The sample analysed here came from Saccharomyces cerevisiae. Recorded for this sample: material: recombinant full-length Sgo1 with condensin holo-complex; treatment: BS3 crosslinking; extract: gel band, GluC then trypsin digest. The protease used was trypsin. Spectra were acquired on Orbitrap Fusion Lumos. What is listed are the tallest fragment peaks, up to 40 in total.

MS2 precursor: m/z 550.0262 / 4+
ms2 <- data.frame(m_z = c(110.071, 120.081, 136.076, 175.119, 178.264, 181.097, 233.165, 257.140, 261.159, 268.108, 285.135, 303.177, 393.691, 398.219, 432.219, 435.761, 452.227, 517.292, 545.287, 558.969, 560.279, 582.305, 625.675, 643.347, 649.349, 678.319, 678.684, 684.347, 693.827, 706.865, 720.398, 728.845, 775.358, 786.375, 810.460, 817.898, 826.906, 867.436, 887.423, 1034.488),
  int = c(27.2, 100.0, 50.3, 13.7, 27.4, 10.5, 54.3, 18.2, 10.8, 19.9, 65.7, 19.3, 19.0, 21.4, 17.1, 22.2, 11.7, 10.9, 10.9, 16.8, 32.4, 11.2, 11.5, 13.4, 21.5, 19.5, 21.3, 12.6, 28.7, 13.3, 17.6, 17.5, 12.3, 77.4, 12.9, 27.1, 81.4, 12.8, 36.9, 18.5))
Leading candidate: FLFHPVTPSHFTPEQEQR
Conf.: almost certain
Mods: none | Monoisotopic mass: 2196.0752 Da | Error: +0.2 ppm | Bond coverage: 11 of 17 | Source protein: Adenylate cyclase (CYR1, P08678) | Neutral mass: 2196.076 Da | Order taken from the database: F1-L2, F3-H4, P5-V6, P8-H10, P13-E14
Fragment annotation:
y1	175.12
y2	303.18
y3	432.22
y4	560.28
y6	786.38
y6^2	393.69
y7	887.42
y8	1034.49
y11^2	678.32
y12^2	728.85
y14^2	826.91
b2	261.16
b4	545.29
b10^2	582.31
y14-H2O^2	817.90
a2	233.17
a4	517.29
int. FH-CO	257.14
int. FH	285.14
int. LFH	398.22
immonium H	110.07
immonium F	120.08